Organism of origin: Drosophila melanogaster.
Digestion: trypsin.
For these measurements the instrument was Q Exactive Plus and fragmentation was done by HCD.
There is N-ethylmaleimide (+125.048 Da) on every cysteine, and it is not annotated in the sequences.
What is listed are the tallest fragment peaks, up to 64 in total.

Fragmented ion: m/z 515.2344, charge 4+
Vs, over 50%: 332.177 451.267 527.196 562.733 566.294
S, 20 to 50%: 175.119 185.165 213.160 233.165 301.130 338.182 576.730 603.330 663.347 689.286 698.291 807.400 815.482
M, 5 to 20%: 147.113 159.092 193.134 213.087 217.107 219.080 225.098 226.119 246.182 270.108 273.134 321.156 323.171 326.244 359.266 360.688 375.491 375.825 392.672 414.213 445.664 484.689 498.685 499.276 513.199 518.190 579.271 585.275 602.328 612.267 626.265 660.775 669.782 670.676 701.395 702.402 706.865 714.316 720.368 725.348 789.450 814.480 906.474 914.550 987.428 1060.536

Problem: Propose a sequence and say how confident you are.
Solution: YCDHTGGHGVVSGPDLYR
Estimated probability: 0.99

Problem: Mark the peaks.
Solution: 527.20: b9^2+ | 566.29: y4 | 332.18: y5^2+ | 451.27: y3 | 576.73: b10^2+ | 338.18: y2 | 663.35: y5 | 807.40: y7 | 698.29: b13^2+ | 689.29: b13-H2O^2+ | 175.12: y1 | 498.69: b8^2+ | 213.09: internal PD | 720.37: y6 | 626.27: b11^2+ | 660.78: b12-H2O^2+ | 518.19: b9-H2O^2+ | 321.16: y2-NH3 | 360.69: y6^2+ | 906.47: y8 | 270.11: internal GPD | 669.78: b12^2+ | 323.17: y5-H2O^2+